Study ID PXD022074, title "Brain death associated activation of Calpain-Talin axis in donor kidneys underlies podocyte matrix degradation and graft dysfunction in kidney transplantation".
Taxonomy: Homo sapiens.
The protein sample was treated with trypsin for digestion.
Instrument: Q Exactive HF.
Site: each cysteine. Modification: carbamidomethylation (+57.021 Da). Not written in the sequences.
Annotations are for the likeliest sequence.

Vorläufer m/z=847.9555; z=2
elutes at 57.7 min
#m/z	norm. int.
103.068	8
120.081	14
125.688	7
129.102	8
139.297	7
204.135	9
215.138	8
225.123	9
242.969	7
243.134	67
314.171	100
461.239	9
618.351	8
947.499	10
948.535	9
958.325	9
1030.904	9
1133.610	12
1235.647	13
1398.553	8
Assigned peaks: imm(F) = 120.08 | y1-H2O = 129.10 | y2 = 204.14 | a2 = 215.14 | b2-H2O = 225.12 | b2 = 243.13 | b3 = 314.17 | b4 = 461.24 | y6 = 618.35 | y9 = 947.50 | y11 = 1133.61
Call: [+27.9949]-TLAFTSVDLTNKATGK 30%; or T[+27.9949]LAFTSVDLTNKATGK 5%
Positional isomers that this scan does not fully resolve.
Neutral mass: 1693.896 Da